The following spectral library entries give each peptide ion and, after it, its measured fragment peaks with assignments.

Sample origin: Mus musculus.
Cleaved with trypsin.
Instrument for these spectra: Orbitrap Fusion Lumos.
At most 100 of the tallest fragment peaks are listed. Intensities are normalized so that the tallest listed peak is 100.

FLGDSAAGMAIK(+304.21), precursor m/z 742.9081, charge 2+
1483.384	3.53;
1469.286	4.53;
1468.831	3.74;
1328.730	4.08;
1216.760	4.94;
1061.544	3.56;
1038.557	3.62;
1031.956	4.08;
894.539	14.36 [y6];
839.458	4.27;
823.502	28.93 [y5];
811.404	7.29;
766.481	5.82 [y4];
672.969	3.74;
664.337	6.39;
645.423	5.88;
635.440	38.41 [y3];
613.332	5.96;
564.403	44.04 [y2];
560.948	5.72;
548.371	5.00;
546.257	3.81;
528.244	3.90;
503.293	7.13;
492.248	3.87;
461.303	4.85;
451.319	100.00 [y1];
443.378	3.48;
443.350	3.97;
433.207	5.26 [b4];
420.240	6.76;
418.298	9.03;
404.283	7.42;
402.161	6.36;
398.203	4.15;
392.246	4.55;
388.288	8.84;
376.287	5.82;
331.124	4.48 [GDSA internal];
327.130	4.95;
325.605	3.68;
323.224	23.68;
319.194	7.18;
318.181	5.13 [b3];
313.114	12.57;
305.214	23.72 [intact tag];
286.138	7.13 [LGD internal];
261.159	18.05 [b2];
260.106	8.41 [AGM internal];
260.087	9.18 [GDS internal];
259.180	12.38;
248.194	4.45;
244.092	4.01;
242.077	10.40 [GDS-18 internal];
237.124	3.76;
233.164	38.12 [a2];
232.176	4.62;
230.170	40.59;
230.113	7.04 [SAA internal];
219.194	3.45;
219.112	5.34;
213.087	3.40;
211.144	3.04;
203.066	4.19 [DS internal];
193.083	3.46;
192.982	3.00;
191.118	3.40;
181.579	6.60;
175.156	4.42;
175.118	10.16;
174.326	3.17;
173.149	6.70;
173.128	4.92;
159.076	8.64 [SA internal];
157.097	2.68;
155.081	2.87;
146.756	2.81;
141.808	2.96;
141.102	3.49;
140.242	3.03;
136.931	2.16;
136.585	3.23;
136.075	12.48;
120.080	64.06 [immonium F];
120.078	3.97;
119.146	2.32;
115.806	2.02;
115.087	2.48;
113.071	4.28;
110.233	2.00;
110.071	25.25;
110.069	2.43
P(correct): 0.99

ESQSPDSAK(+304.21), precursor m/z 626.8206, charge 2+
1095.554	1.58;
908.499	16.88 [y6];
890.489	2.06 [y6-18];
821.467	100.00 [y5];
803.457	13.21 [y5-18];
734.399	2.67;
724.415	42.31 [y4];
706.404	6.12 [y4-18];
679.336	1.26;
667.349	2.25;
609.388	70.61 [y3];
592.305	4.13;
591.378	4.05 [y3-18];
522.356	42.14 [y2];
517.261	1.65;
509.778	1.24 [y7-18^2+];
500.772	1.35;
498.182	1.31;
462.194	1.27;
462.162	1.18;
454.754	2.61 [y6^2+];
451.320	68.60 [y1];
450.316	1.31;
445.748	1.69 [y6-18^2+];
440.177	1.42;
432.172	3.98 [b4];
414.162	9.39 [b4-18];
397.135	3.42;
396.151	6.50;
388.288	5.57;
387.151	4.06 [SPDS internal];
379.124	3.66;
369.140	5.76;
353.145	3.85;
345.140	6.23 [b3];
327.130	28.52 [b3-18];
325.150	4.23;
313.114	3.99;
309.119	28.34;
305.214	9.64 [intact tag];
303.130	4.45 [SQS internal];
300.118	17.90 [SPD internal];
292.092	4.42;
286.103	2.59;
285.119	3.12 [SQS-18 internal];
282.108	11.18 [SPD-18 internal];
272.124	2.29;
268.092	4.52;
250.118	2.28;
241.081	1.08;
240.097	2.00;
230.170	14.44;
226.082	1.64;
223.071	2.24;
217.082	5.69 [b2];
216.098	18.04 [SQ internal];
213.087	21.57 [PD internal];
205.060	1.53;
203.066	1.68 [DS internal];
199.071	25.29 [b2-18];
198.087	17.55 [SQ-18 internal];
195.076	1.17;
189.087	4.39 [a2];
188.103	6.76 [SQ-28 internal];
185.092	12.41 [SP internal];
181.060	11.03;
180.076	2.06;
175.119	2.51;
173.149	1.94;
171.076	20.80;
170.092	5.75;
167.081	1.83 [SP-18 internal];
157.097	5.72 [SP-28 internal];
154.050	2.48;
153.066	3.36;
144.065	1.12;
110.071	1.10
P(correct): 0.99

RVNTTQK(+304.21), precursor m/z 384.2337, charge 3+
995.549	21.11;
990.534	24.90;
977.521	17.25;
877.524	14.29;
835.438	12.43;
829.435	5.87;
790.434	5.98;
750.396	13.32;
749.397	8.69;
747.392	8.64;
746.386	8.12;
745.384	5.60;
721.403	19.83;
719.397	12.34;
718.391	5.90;
690.359	34.53;
689.357	15.82;
673.333	15.94;
589.341	5.93;
579.377	21.86 [y2];
573.350	7.34;
572.347	7.06;
562.351	23.46 [y2-17];
562.302	15.98;
561.298	13.76;
554.304	11.64 [b5-18];
544.319	9.46;
528.289	8.24;
510.274	12.09;
509.278	7.29;
497.777	10.00;
497.275	8.95;
490.330	10.08;
471.267	25.82 [b4];
462.230	61.13;
461.314	11.51;
453.257	41.45 [b4-18];
451.320	91.33 [y1];
444.288	26.19;
443.272	31.37 [a4];
436.230	7.21;
427.242	11.97;
426.245	8.65;
388.287	30.16;
387.198	7.27;
386.214	9.47;
375.199	9.74;
370.219	53.48 [b3];
353.193	10.23 [b3-17];
342.225	14.46 [a3];
333.189	7.83;
323.225	13.40;
322.241	13.07;
305.214	83.59 [intact tag];
304.230	7.77;
299.061	7.92;
273.203	13.14;
256.177	48.09 [b2];
248.193	6.03;
246.156	84.45;
239.150	7.99 [b2-17];
239.095	16.81;
233.132	13.67;
231.161	9.02;
230.170	24.39;
229.129	21.74;
228.182	23.26 [a2];
227.132	8.45 [b4-18^2+];
225.043	27.91;
221.084	6.54;
217.082	14.67;
215.126	7.46;
213.134	9.07;
212.103	5.53;
211.155	25.59;
200.139	5.80;
199.071	5.51;
194.647	9.52;
189.087	6.59;
187.107	7.50;
183.113	11.52;
175.119	100.00;
171.076	9.71;
169.133	11.47;
167.081	7.83;
158.092	39.92;
157.108	16.66;
155.081	7.05;
153.066	10.42;
140.082	7.95;
136.076	41.13;
120.069	7.81;
118.062	8.10;
116.070	17.58;
115.086	25.45;
114.594	6.29;
114.066	9.23;
113.071	8.92;
112.087	32.09 [immonium R-17];
110.071	66.60
P(correct): 0.98